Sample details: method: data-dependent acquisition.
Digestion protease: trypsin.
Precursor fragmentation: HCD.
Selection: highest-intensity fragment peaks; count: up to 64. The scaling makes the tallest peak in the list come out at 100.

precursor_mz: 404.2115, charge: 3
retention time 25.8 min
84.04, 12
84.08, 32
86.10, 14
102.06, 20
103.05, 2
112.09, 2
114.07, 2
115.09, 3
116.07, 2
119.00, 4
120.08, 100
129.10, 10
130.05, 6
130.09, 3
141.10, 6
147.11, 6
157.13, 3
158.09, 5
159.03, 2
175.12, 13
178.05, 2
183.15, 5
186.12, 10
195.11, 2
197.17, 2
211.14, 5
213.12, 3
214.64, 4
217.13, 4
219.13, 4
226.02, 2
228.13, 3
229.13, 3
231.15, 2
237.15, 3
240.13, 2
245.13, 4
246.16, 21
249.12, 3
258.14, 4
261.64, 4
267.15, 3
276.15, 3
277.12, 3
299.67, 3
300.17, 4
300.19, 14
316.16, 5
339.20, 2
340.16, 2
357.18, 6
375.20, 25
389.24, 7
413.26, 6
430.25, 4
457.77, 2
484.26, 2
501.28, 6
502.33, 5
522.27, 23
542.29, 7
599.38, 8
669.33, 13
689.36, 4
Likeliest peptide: K(+57.02)NIEFFEAR
Reliability: 0.45
Other possibilities: (+57.02)-KNIEFFEAR, 0.35; other, 0.20
Measured neutral mass: 1209.613 Da
Fragment ions, taking the likeliest candidate:
84.04  E-H2O immonium
86.10  L/I immonium
102.06  E immonium
112.09  R-NH3 immonium
120.08  F immonium
158.09  y1-NH3
175.12  y1
228.13  int NI
229.13  y2-NH3
246.16  y2
249.12  int EF-CO
261.64  y4 2+
277.12  int EF
300.17  b2
357.18  y3-H2O
375.20  y3
522.27  y4
542.29  b4
669.33  y5
689.36  b5